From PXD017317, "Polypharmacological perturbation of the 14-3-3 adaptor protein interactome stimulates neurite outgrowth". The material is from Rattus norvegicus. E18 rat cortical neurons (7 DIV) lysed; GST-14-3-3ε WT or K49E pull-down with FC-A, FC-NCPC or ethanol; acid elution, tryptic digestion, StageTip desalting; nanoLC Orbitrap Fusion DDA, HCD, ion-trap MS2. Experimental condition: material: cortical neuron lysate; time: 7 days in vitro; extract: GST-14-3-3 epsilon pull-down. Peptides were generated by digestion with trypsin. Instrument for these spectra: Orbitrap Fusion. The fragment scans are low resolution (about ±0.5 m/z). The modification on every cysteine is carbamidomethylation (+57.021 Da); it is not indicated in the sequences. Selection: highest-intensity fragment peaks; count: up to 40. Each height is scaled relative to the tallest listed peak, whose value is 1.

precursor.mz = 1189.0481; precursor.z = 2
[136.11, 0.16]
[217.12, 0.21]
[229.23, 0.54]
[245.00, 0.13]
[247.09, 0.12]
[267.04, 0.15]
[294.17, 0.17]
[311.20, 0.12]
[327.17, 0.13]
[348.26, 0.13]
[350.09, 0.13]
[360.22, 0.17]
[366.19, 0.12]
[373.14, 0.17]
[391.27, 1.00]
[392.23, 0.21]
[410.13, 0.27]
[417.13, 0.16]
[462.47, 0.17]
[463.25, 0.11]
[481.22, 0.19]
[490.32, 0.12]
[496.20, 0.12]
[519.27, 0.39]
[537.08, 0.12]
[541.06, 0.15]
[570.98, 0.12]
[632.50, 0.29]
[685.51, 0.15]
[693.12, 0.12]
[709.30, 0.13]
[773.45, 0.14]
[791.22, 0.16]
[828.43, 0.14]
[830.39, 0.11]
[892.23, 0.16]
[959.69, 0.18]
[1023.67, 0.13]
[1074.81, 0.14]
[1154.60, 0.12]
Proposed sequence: IDMYADGTQDLMMM(+15.99)IIGAPFK
Assignment confidence: moderate, 70%
Close rivals: IDMYADGTQDLMM(+15.99)MIIGAPFK, very low, 20%
Precursor neutral mass: 2376.082 Da
Ions assigned for the first candidate:
- 294.17: y2
- 391.27: y3
- 462.47: y4
- 519.27: y5
- 632.50: y6
- 1023.67: y9
- 1154.60: y10
- 229.23: b2
- 360.22: b3
- 709.30: b6
- 373.14: y3-H2O
- 136.11: immonium Y
- 392.23: y3 M+1